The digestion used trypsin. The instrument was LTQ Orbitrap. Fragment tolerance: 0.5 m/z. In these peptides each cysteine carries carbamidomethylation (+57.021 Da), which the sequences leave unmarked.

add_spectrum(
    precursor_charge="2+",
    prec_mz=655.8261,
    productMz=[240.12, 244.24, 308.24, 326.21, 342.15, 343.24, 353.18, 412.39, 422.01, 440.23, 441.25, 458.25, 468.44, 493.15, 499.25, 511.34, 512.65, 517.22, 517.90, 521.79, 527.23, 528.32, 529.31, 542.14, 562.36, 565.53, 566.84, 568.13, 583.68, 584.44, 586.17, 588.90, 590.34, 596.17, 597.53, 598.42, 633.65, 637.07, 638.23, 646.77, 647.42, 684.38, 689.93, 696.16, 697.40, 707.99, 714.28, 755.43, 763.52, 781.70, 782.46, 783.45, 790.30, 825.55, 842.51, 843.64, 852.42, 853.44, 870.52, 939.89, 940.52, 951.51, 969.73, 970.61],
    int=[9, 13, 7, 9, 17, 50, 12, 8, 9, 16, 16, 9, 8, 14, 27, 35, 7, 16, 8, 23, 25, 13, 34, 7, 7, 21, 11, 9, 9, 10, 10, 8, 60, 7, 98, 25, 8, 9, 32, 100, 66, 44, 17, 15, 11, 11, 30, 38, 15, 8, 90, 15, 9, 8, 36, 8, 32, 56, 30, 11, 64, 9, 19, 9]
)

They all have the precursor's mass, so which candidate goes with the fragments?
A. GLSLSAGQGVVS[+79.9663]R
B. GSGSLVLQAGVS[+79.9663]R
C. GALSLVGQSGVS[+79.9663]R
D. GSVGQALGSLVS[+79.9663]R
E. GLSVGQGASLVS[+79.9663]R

Selected: A, GLSLSAGQGVVS[+79.9663]R. b and y ions matched: 13 for A, 7 for B, 5 for C, 6 for D and 6 for E.

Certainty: 0.99
Peak identities: 342.15 = y2, 597.53 = y5, 782.46 = y7, 853.44 = y8, 940.52 = y9, 458.25 = b5, 529.31 = b6, 586.17 = b7, 714.28 = b8, 870.52 = b10, 969.73 = b11, 244.24 = y2-H3PO4, 499.25 = y5-H3PO4, 684.38 = y7-H3PO4, 755.43 = y8-H3PO4, 842.51 = y9-H3PO4, 240.12 = b3-H2O, 353.18 = b4-H2O, 440.23 = b5-H2O, 511.34 = b6-H2O, 852.42 = b10-H2O, 951.51 = b11-H2O, 646.77 = parent-H2O 2+, 598.42 = y5 isotope, 783.45 = y7 isotope, 843.64 = y9-H3PO4 isotope, 970.61 = b11 isotope